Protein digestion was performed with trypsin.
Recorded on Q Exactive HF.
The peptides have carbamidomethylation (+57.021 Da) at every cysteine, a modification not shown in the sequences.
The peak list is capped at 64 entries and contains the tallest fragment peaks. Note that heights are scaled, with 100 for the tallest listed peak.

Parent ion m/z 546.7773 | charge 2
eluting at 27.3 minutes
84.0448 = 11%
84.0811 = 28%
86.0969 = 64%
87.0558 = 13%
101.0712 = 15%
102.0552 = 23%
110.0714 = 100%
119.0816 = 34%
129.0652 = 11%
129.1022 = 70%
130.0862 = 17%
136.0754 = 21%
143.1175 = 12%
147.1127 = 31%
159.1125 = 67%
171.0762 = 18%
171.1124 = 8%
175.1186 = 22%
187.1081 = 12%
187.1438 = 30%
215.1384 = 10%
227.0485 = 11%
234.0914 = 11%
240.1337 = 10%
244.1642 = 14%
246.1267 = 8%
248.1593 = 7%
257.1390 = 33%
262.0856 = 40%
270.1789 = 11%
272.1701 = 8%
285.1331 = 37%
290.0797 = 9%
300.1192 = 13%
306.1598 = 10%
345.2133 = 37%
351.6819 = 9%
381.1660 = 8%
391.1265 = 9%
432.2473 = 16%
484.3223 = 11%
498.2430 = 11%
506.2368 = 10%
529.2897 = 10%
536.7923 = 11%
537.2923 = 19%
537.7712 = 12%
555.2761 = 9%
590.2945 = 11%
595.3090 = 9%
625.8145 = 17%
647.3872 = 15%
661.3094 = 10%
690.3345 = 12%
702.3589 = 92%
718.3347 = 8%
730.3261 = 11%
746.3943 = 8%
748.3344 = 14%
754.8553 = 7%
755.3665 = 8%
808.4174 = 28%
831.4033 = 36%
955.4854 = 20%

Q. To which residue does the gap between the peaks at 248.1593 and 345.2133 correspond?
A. Gap 97.0540: proline (P), residue mass 97.0528.

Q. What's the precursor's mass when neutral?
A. The m/z less the proton mass (1.00728), all multiplied by 2, is 1091.540 Da.

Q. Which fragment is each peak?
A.
mz,ion
147.11,y1+
248.16,y2+
345.21,y3+
432.25,y4+
595.31,y5+
808.42,y7+
955.49,y8+
285.13,b2+
498.24,b4+
661.31,b5+
748.33,b6+
129.10,y1-H2O+
130.09,y1-NH3+
381.17,b3-H2O+
730.33,b6-H2O+
257.14,a2+
537.77,prec-H2O++
84.08,immonium K-NH3
87.06,immonium N
110.07,immonium H
136.08,immonium Y

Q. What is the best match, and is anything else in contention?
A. HFNVYSPTK (99%)